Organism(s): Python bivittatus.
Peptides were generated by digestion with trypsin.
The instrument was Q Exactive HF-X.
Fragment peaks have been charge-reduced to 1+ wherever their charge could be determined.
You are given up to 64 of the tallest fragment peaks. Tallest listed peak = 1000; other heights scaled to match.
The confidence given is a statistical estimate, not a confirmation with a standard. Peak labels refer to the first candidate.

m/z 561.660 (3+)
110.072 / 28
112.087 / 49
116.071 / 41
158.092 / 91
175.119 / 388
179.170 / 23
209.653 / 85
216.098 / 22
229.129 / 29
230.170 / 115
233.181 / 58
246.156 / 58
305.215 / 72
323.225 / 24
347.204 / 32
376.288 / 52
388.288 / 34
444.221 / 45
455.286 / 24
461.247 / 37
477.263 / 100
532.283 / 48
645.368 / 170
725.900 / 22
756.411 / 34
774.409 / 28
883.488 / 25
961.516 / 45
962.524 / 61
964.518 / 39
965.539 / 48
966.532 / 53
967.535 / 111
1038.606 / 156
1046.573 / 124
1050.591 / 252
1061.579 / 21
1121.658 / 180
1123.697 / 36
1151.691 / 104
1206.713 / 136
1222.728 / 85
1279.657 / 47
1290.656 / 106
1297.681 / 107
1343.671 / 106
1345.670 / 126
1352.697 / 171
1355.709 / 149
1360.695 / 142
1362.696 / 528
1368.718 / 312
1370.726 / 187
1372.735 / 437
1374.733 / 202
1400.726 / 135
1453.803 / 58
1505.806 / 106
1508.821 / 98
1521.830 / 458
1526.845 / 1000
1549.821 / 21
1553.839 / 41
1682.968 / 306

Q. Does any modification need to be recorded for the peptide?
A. Yes. The peptide carries the following: a TMTpro tag on the N-terminus and a TMTpro tag on K3.

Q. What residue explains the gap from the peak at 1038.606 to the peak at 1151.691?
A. The difference is 113.085, which corresponds to leucine or isoleucine (L/I), residue mass 113.084.

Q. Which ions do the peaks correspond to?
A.
y1 +R: 175.119
y2 +A: 246.156
y3 +T: 347.204
y4 +N: 461.247
y5 +A: 532.283
y6 +L: 645.368
y7 +E: 774.409
y8 +K[TMTpro]: 1206.713
b2 +[TMTpro]-GD: 477.263
b3(2+) +K[TMTpro]: 455.286
b4 +E: 1038.606
b5 +L: 1151.691
b6 +A: 1222.728
y1-NH3: 158.092
y2-NH3: 229.129
y4-NH3: 444.221
a5: 1123.697
precursor: 1682.968
imm. R-NH3: 112.087
whole tag: 305.215

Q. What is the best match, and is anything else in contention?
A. [TMTpro]-GDK[TMTpro]ELANTAR
Est. probability: 99%

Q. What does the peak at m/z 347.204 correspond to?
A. At m/z 347.204: y3, corresponding to the last 3 residues (TAR), charge 1+.

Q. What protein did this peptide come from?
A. Titin (TTN, A0A9F5I8Y1), residues 21874 to 21883.

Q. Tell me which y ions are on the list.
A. y1, y2, y3, y4, y5, y6, y7 and y8.